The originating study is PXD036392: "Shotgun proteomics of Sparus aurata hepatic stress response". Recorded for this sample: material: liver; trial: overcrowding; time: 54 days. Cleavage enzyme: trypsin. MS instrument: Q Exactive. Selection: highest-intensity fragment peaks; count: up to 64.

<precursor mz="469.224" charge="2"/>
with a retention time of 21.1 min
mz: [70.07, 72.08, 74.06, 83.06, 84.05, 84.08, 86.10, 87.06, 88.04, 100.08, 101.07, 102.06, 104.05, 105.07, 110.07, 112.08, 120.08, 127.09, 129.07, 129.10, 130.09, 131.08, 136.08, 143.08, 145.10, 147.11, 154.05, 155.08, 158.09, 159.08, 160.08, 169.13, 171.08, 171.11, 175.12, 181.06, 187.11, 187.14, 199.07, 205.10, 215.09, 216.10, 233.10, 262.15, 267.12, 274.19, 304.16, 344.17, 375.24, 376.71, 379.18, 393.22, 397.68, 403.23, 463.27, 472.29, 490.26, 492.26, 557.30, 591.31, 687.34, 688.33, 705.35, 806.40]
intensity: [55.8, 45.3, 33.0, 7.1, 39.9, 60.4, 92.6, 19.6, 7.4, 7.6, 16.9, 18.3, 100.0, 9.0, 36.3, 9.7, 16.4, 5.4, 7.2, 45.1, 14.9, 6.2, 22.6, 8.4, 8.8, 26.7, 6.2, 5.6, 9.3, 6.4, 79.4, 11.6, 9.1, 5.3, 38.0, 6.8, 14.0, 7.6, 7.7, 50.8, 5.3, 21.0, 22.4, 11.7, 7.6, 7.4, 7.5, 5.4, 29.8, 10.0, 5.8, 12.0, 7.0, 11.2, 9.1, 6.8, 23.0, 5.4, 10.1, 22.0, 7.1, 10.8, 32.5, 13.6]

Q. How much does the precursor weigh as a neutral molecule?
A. The expression (m/z − 1.00728) × 2 evaluates to 936.433 Da.

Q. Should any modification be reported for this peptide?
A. None.

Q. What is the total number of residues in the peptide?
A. Number of residues: 8.

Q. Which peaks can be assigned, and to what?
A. 74.06 imm(T), 86.10 imm(L/I), 87.06 imm(N), 88.04 imm(D), 104.05 imm(M), 158.09 y1-NH3, 175.12 y1, 205.10 a2, 215.09 b2-H2O, 233.10 b2, 262.15 y2, 344.17 y6-H2O²⁺, 375.24 y3, 490.26 y4, 591.31 y5, 687.34 y6-H2O, 688.33 y6-NH3, 705.35 y6, 806.40 y7

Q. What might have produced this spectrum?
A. MTNTDLSR (0.99)

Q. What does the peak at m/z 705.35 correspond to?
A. Identity of m/z 705.35: y6 - the last 6 residues (NTDLSR), charge 1+.

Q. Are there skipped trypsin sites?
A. No, none.

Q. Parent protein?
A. Ribosomal protein L4 (RPL4, A0A671VF19), residues 284 to 291.